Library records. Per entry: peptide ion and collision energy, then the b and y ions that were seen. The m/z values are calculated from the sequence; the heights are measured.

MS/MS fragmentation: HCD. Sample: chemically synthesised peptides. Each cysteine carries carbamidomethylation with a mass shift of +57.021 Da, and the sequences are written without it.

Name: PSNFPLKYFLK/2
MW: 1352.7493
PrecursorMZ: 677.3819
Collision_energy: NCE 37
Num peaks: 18
147.113 699 y1
185.092 579 b2
260.197 390 y2
299.135 979 b3
407.265 240 y3
446.203 220 b4
454.784 190 y7^2
528.318 80 y8^2
570.329 450 y4
698.424 340 y5
784.435 170 b7
811.508 130 y6
908.560 999 y7
947.499 90 b8
1055.629 210 y8
1094.567 120 b9
1169.672 130 y9
1256.704 200 y10

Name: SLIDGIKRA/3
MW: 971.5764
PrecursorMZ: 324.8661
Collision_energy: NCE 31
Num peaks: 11
201.123 140 b2
244.171 40 y4^2
246.156 80 y2
272.682 240 y5^2
330.195 240 y6^2
374.251 350 y3
386.737 50 y7^2
487.335 70 y4
544.357 769 y5
659.383 999 y6
772.468 70 y7

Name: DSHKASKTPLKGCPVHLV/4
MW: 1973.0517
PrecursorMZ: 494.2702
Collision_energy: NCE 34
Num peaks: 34
118.086 431 y1
203.066 126 b2
231.170 452 y2
282.679 95 y5^2
313.648 32 b6^2
340.125 221 b3
368.229 358 y3
373.883 337 y10^3
377.696 368 b7^2
417.567 63 b12^3
428.220 610 b8^2
455.252 263 y8^2
468.220 263 b4
470.910 63 b13^3
479.275 74 y13^3
511.794 189 y9^2
533.288 105 b10^2
536.284 95 b15^3
539.257 263 b5
560.321 999 y10^2
564.350 326 y5
581.970 231 b16^3
591.338 74 y16^3
597.336 105 b11^2
610.845 200 y11^2
620.349 221 y17^3
625.846 74 b12^2
705.862 126 b13^2
754.388 368 b14^2
781.403 242 y7
803.922 263 b15^2
855.432 74 b8
909.497 179 y8
1022.582 63 y9

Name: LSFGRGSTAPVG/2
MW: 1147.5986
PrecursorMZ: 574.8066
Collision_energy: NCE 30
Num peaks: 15
175.108 30 y2
201.123 50 b2
272.160 649 y3
343.198 40 y4
439.230 80 b9^2
444.245 10 y5
487.756 180 b10^2
537.291 20 b11^2
561.314 10 b5
705.368 20 b7
801.421 40 y9
806.416 70 b8
877.453 999 b9
948.490 70 y10
1035.522 50 y11

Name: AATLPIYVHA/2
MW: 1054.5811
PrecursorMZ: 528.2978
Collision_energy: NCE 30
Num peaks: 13
143.081 100 b2
227.114 350 y2
244.129 519 b3
326.182 110 y3
350.195 460 y6^2
357.213 40 b4
406.737 50 y7^2
483.774 20 b9^2
489.246 130 y4
602.330 50 y5
699.382 999 y6
812.466 80 y7
913.514 60 y8